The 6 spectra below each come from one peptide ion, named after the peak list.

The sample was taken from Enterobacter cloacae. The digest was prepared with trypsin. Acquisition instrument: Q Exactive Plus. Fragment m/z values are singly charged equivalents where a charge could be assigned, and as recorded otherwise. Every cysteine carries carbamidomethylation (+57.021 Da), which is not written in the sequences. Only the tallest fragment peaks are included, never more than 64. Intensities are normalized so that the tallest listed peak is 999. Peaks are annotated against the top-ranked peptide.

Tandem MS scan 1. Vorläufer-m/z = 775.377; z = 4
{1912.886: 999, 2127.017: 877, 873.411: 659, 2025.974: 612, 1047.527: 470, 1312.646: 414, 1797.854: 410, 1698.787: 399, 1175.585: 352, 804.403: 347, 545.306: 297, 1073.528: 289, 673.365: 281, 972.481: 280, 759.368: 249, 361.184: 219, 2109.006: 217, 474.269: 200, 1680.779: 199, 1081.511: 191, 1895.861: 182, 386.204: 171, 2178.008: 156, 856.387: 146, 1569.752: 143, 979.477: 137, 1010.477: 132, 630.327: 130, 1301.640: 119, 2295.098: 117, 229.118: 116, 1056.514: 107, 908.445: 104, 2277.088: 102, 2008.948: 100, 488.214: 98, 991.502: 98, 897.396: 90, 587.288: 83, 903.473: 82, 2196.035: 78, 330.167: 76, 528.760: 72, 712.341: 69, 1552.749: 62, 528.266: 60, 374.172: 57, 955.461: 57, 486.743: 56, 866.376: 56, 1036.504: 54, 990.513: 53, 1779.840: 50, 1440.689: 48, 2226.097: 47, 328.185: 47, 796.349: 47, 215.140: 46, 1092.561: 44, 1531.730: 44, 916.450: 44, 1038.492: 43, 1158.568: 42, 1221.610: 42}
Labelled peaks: 361.184 (y3) | 474.269 (y4) | 545.306 (y5) | 673.365 (y6) | 804.403 (y7) | 903.473 (y8) | 990.513 (y9) | 1047.527 (y10) | 1175.585 (y11) | 1312.646 (y12) | 1569.752 (y14) | 1698.787 (y15) | 1797.854 (y16) | 1912.886 (y17) | 2025.974 (y18) | 2127.017 (y19) | 2226.097 (y20) | 386.204 (b3) | 630.327 (b5) | 759.368 (b6) | 873.411 (b7) | 972.481 (b8) | 486.743 (b8^2+) | 1073.528 (b9) | 1301.640 (b11) | 2109.006 (b18) | 2196.035 (b19) | 2295.098 (b20) | 1158.568 (y11-NH3) | 712.341 (y13-NH3^2+) | 1680.779 (y15-H2O) | 1779.840 (y16-H2O) | 1895.861 (y17-NH3) | 2008.948 (y18-NH3) | 856.387 (b7-NH3) | 955.461 (b8-NH3) | 528.266 (b9-H2O^2+) | 528.760 (b9-NH3^2+) | 2178.008 (b19-H2O) | 2277.088 (b20-H2O) | 215.140 (internal TL) | 229.118 (internal LD) | 328.185 (internal LDV) | 330.167 (internal TLD) | 374.172 (internal EPF) | 488.214 (internal PFEN) | 587.288 (internal PFENV)
First choice: KQEPFENVTLDVEEQHQGSVMQALGER (very high)
Explained intensity: 88%

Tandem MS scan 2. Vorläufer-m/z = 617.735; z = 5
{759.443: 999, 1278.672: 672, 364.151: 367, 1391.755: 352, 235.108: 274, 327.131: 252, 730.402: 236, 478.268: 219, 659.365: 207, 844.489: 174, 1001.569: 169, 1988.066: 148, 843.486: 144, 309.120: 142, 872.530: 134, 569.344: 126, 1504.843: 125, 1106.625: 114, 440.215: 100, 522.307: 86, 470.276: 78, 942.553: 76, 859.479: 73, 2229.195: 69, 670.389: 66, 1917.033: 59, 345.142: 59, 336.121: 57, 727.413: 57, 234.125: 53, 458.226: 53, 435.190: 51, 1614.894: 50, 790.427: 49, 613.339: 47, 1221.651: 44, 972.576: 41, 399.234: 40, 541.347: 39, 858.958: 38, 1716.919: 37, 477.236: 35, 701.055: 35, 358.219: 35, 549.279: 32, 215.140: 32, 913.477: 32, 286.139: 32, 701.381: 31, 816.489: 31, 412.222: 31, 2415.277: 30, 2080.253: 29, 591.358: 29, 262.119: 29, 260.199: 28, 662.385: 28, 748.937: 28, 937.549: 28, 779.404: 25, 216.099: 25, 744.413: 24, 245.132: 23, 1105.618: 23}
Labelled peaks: 260.199 (y2) | 937.549 (y8) | 790.427 (y14^2+) | 1716.919 (y15) | 858.958 (y15^2+) | 1917.033 (y17) | 1988.066 (y18) | 701.055 (y19^3+) | 2229.195 (y21) | 2415.277 (y23) | 399.234 (b3) | 470.276 (b4) | 569.344 (b5) | 670.389 (b6) | 727.413 (b7) | 913.477 (b9) | 744.413 (b15-H2O^2+) | 541.347 (a5)
First choice: RIEAVTGEGAIASLHAQSDQLHDIAQLLK (high)
Explained intensity: 14%

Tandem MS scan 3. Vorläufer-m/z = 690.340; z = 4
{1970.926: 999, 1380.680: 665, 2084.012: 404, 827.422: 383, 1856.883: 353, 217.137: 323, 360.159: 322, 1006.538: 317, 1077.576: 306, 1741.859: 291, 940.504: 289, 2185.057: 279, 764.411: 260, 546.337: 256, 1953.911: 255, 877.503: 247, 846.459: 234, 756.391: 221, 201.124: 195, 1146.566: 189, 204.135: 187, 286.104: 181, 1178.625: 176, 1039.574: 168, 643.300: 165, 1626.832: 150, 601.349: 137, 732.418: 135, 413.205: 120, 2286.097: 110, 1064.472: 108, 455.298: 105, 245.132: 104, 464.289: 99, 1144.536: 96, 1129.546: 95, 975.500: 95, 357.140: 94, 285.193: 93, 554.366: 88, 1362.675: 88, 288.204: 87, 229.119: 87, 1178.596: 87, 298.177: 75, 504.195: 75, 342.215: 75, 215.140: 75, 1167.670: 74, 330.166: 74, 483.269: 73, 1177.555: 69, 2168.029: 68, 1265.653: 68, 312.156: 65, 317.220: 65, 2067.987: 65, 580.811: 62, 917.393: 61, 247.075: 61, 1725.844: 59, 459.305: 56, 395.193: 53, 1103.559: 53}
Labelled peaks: 483.269 (y4) | 643.300 (y5) | 756.391 (y6) | 827.422 (y7) | 940.504 (y8) | 1039.574 (y9) | 1167.670 (y10) | 1626.832 (y14) | 1741.859 (y15) | 1856.883 (y16) | 1970.926 (y17) | 2084.012 (y18) | 2185.057 (y19) | 2286.097 (y20) | 245.132 (b2) | 360.159 (b3) | 201.124 (y2-NH3) | 1953.911 (y17-NH3) | 2168.029 (y19-NH3) | 1129.546 (b20-H2O^2+) | 217.137 (a2) | 215.140 (internal LT) | 229.119 (internal DL) | 247.075 (internal MD) | 312.156 (internal DLT-H2O) | 330.166 (internal DLT)
First choice: LMDLTTLNDDDTNEKVIALCHQAK (very high)
Explained intensity: 52%

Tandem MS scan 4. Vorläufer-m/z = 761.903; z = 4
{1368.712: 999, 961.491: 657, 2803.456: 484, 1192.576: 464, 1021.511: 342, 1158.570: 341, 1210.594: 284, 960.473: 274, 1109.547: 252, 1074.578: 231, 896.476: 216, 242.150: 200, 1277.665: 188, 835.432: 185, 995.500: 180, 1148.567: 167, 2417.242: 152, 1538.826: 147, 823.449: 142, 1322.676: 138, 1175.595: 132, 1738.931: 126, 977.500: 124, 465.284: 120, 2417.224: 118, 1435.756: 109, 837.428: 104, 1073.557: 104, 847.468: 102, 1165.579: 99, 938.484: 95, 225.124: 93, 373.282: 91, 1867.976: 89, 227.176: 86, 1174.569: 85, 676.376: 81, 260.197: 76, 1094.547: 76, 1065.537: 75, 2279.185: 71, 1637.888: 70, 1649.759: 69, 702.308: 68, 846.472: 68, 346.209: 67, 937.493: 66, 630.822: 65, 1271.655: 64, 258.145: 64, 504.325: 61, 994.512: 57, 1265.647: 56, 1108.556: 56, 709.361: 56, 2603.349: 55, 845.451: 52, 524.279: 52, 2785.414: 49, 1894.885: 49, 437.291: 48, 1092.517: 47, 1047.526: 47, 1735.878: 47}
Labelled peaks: 346.209 (y3) | 835.432 (y8) | 1021.511 (y9) | 1158.570 (y10) | 1271.655 (y11) | 1368.712 (y12) | 1538.826 (y14) | 1637.888 (y15) | 1738.931 (y16) | 1867.976 (y17) | 2417.242 (y22) | 2603.349 (y24) | 2803.456 (y26) | 242.150 (b2) | 258.145 (y2-NH3) | 225.124 (b2-NH3)
First choice: LQSLSVHGQQVETVGIPLHWGFEGVAQK (high)
Explained intensity: 37%

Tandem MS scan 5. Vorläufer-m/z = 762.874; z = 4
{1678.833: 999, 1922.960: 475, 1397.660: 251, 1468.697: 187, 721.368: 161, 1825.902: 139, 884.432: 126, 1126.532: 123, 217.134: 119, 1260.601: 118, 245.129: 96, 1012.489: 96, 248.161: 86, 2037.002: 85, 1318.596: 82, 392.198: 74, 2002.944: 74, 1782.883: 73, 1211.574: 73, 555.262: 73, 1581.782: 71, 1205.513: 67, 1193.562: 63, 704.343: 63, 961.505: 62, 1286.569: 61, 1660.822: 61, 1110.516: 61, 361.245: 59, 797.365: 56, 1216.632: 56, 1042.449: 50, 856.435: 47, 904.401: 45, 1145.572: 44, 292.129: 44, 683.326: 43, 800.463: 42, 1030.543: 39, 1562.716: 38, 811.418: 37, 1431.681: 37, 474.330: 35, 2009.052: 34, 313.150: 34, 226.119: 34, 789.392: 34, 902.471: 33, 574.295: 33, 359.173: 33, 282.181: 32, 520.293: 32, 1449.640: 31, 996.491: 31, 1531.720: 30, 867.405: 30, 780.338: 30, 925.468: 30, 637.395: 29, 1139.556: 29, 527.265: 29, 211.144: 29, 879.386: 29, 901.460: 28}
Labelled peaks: 248.161 (y2) | 361.245 (y3) | 474.330 (y4) | 637.395 (y5) | 800.463 (y6) | 1030.543 (y8) | 1145.572 (y9) | 1260.601 (y10) | 1397.660 (y11) | 1468.697 (y12) | 1581.782 (y13) | 1678.833 (y14) | 1825.902 (y15) | 1922.960 (y16) | 2037.002 (y17) | 574.295 (b5) | 721.368 (b6) | 884.432 (b7) | 1012.489 (b8) | 1126.532 (b9) | 1660.822 (y14-H2O) | 313.150 (b3-NH3) | 704.343 (b6-NH3) | 867.405 (b7-NH3) | 555.262 (b9-NH3^2+) | 856.435 (a7) | 211.144 (internal PL) | 217.134 (internal PF-CO) | 245.129 (internal PF) | 282.181 (internal PLA) | 292.129 (internal YQ) | 359.173 (internal NPF) | 392.198 (internal PFF) | 520.293 (internal KPFF) | 797.365 (internal PFFYQN)
First choice: SNKPFFYQNPFPLAHDDTEYYLLTK (very high)
Explained intensity: 75%

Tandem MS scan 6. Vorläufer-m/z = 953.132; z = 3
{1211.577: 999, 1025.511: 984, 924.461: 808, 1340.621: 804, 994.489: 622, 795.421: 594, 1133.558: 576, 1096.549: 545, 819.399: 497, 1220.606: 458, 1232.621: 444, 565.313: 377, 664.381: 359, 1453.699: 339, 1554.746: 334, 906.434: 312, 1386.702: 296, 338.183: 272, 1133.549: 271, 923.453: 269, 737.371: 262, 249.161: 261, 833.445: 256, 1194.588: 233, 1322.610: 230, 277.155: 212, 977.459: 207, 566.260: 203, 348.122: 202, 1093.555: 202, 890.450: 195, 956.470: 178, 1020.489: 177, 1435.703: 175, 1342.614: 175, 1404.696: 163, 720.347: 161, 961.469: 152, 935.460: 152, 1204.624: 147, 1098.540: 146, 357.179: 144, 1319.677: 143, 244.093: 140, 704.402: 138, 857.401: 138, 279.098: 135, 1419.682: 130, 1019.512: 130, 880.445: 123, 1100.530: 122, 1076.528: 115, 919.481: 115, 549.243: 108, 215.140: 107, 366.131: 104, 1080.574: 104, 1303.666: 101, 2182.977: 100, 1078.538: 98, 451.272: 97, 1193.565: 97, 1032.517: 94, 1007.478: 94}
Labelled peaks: 338.183 (y2) | 451.272 (y3) | 565.313 (y4) | 664.381 (y5) | 795.421 (y6) | 924.461 (y7) | 1025.511 (y8) | 1096.549 (y9) | 1211.577 (y10) | 1340.621 (y11) | 1453.699 (y12) | 1554.746 (y13) | 277.155 (b2) | 704.402 (b6) | 833.445 (b7) | 1019.512 (b9) | 1133.549 (b10) | 1232.621 (b11) | 1303.666 (b12) | 1404.696 (b13) | 1078.538 (y9-H2O) | 1193.565 (y10-H2O) | 1322.610 (y11-H2O) | 1435.703 (y12-H2O) | 1386.702 (b13-H2O) | 249.161 (a2) | 1204.624 (a11) | 215.140 (internal TL) | 244.093 (internal EN)
First choice: IYADKLEGENVATLEDATEMVNLYR (very high)
Explained intensity: 58%